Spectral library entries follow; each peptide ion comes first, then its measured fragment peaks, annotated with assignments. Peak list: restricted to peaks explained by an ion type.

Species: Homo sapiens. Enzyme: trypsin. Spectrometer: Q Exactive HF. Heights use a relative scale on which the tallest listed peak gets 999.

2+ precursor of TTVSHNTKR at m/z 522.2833
110.072 120 imm H
159.113 20 VS-CO internal
173.129 93 TV-CO internal
175.107 235 a2
175.119 331 y1
185.092 333 b2-H2O
187.108 59 VS internal
201.123 21 TV internal
203.102 416 b2
225.098 93 SH internal
252.109 21 HN internal
284.160 207 b3-H2O
303.213 56 y2
319.671 36 y5-NH3 2+
324.167 18 VSH internal
328.185 336 y5 2+
363.187 37 y6-NH3 2+
371.190 19 b4-H2O
371.701 466 y6 2+
404.262 106 y3
412.231 22 y7-H2O 2+
421.235 427 y7 2+
462.756 37 y8-H2O 2+
463.243 18 y8-NH3 2+
471.759 201 y8 2+
501.277 63 y4-NH3
508.251 20 b5-H2O
513.282 98 precursor-H2O 2+
513.772 42 precursor-NH3 2+
518.304 376 y4
638.342 22 y5-NH3
640.299 35 b6
655.364 390 y5
724.392 70 y6-H2O
725.369 77 y6-NH3
742.395 999 y6
824.431 22 y7-NH3
841.464 529 y7
942.508 50 y8
Posterior probability: 99%

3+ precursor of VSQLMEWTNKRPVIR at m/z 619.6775
101.071 396 imm Q
102.056 86 imm E
104.053 75 imm M
159.113 154 a2
175.119 445 y1
187.108 162 b2
216.098 107 SQ internal
297.156 129 b3-H2O
492.311 154 y8 2+
585.346 514 y9 2+
649.871 650 y10 2+
715.391 999 y11 2+
771.937 712 y12 2+
835.956 167 y13 2+
879.478 542 y14 2+
Posterior probability: 99%

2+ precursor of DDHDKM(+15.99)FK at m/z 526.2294
101.108 32 imm K
110.072 533 imm H
120.081 139 imm F
129.102 999 y1-H2O
130.087 381 y1-NH3
147.113 478 y1
203.066 58 a2
253.093 170 DH internal
276.171 54 y2-H2O
294.181 194 y2
350.108 45 b3-H2O
368.121 65 b3
377.218 63 y3-CH4SO
379.201 279 y6-CH4SO 2+
402.198 72 y6-H2O 2+
411.203 350 y6 2+
436.715 72 y7-CH4SO 2+
441.218 60 y3
465.136 44 b4-H2O
468.715 65 y7 2+
483.151 207 b4
494.228 349 precursor-CH4SO 2+
505.313 62 y4-CH4SO
517.229 152 precursor-H2O 2+
517.722 120 precursor-NH3 2+
569.310 124 y4
593.230 45 b5-H2O
611.238 46 b5
620.341 173 y5-CH4SO
684.332 136 y5
821.388 61 y6
Posterior probability: 99%

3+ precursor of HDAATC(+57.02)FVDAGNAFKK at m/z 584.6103
110.072 431 imm H
120.081 999 imm F
129.102 335 y1-H2O
133.043 97 imm C(cam)
147.112 70 y1
243.108 53 AGN internal
253.094 73 b2
275.208 67 y2
324.131 48 b3
395.167 81 b4
422.275 53 y3
478.204 93 b5-H2O
638.238 153 b6-H2O
656.252 295 b6
664.375 60 y6
735.418 175 y7
803.307 213 b7
850.438 324 y8
949.506 67 y9
Posterior probability: 99%

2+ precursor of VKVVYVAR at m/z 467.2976
136.075 62 imm Y
158.092 18 y1-NH3
175.119 170 y1
199.144 27 VV internal
211.144 22 b2-NH3
228.171 193 b2
229.130 48 y2-NH3
235.144 25 VY-CO internal
263.137 51 VY internal
309.226 27 b3-H2O
327.241 109 b3
328.197 19 y3-NH3
345.224 21 y3
362.207 76 VVY internal
417.765 87 y7 2+
461.274 20 VVYV internal
491.262 20 y4-NH3
508.288 227 y4
590.325 20 y5-NH3
607.356 572 y5
706.424 999 y6
834.512 23 y7
Posterior probability: 99%